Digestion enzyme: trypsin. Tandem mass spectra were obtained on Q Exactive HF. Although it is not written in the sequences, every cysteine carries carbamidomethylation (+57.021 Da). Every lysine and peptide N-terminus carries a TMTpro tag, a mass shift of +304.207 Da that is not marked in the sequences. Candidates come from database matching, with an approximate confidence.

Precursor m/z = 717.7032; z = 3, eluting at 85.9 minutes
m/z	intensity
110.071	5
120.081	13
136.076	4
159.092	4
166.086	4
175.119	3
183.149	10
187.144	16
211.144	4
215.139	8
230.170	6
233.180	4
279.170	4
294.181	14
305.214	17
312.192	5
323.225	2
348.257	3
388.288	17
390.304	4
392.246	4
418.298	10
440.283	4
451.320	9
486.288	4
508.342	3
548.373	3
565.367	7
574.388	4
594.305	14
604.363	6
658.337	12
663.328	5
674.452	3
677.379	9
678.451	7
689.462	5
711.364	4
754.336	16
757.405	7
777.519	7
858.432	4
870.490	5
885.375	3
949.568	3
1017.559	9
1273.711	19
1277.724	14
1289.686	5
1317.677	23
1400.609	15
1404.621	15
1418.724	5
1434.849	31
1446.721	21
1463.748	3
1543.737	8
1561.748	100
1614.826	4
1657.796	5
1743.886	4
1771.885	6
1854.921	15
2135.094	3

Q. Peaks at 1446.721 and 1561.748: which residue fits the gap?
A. gap=115.027; residue=aspartate (D); residue mass=115.027

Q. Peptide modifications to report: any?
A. No, nothing to report.

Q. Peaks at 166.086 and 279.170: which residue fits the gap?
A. They sit 113.084 apart, and that matches leucine or isoleucine (L/I) (residue mass 113.084).

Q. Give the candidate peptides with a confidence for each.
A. SSDCMKEDPITLF (very high, 99%)

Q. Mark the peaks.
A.
1561.748 b8
1317.677 b6
1446.721 b7
305.214 cleaved tag
754.336 b4
1854.921 b11-H2O
594.305 b3
294.181 internal-PIT-H2O
120.081 imm F
677.379 internal-KED
1543.737 b8-H2O
1771.885 b10
312.192 internal-PIT
1418.724 a7
1289.686 a6
1743.886 a10
279.170 y2
166.086 y1
392.246 b1
885.375 b5

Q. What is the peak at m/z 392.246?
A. The ion observed at m/z 392.246 is b1. It represents the first residue (S), charge 1+.

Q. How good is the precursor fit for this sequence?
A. A theoretical m/z of 717.7034 puts the error at -0.3 ppm.

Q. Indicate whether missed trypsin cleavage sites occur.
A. 1, located after K6.

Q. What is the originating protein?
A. Glucosidase II alpha subunit (Ganab, D3ZAN3), residues 841 to 853 (shared; other genes: 1).